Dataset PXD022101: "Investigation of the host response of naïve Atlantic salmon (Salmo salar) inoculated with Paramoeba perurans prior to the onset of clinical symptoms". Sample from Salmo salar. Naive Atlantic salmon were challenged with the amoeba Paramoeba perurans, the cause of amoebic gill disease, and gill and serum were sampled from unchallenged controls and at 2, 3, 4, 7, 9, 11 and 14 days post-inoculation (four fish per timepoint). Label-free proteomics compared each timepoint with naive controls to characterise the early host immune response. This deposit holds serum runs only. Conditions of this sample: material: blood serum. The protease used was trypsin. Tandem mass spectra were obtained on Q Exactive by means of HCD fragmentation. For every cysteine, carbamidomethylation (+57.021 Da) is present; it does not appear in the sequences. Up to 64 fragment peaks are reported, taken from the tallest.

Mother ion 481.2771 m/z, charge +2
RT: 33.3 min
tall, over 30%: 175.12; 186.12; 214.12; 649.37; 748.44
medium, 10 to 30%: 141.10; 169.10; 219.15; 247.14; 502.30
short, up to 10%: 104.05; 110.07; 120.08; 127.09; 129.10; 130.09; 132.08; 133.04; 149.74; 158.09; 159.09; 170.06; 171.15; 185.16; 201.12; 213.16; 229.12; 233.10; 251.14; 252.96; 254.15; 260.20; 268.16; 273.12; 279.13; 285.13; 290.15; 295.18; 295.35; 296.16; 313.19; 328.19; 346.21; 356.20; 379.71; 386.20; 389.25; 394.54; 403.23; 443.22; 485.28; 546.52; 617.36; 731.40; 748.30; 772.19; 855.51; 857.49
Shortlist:
1) NVVFVIDR (confidence 0.99)
Elemental formula: C44H72N12O12
Calculated mass: 960.5393 Da
Share of listed intensity explained: 78%
Bond coverage: 6 of 7
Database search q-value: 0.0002
Interpreted peaks: immonium F 120.08 | y1-NH3 158.09 | y1 175.12 | internal VI-CO 185.16 | a2 186.12 | internal ID-CO 201.12 | internal VI 213.16 | b2 214.12 | internal VF-CO 219.15 | internal ID 229.12 | internal VF 247.14 | y2-NH3 273.12 | y2 290.15 | b3-H2O 295.18 | b3-NH3 296.16 | b3 313.19 | internal VID 328.19 | internal VVF 346.21 | y3-NH3 386.20 | y3 403.23 | y4 502.30 | y5 649.37 | y6 748.44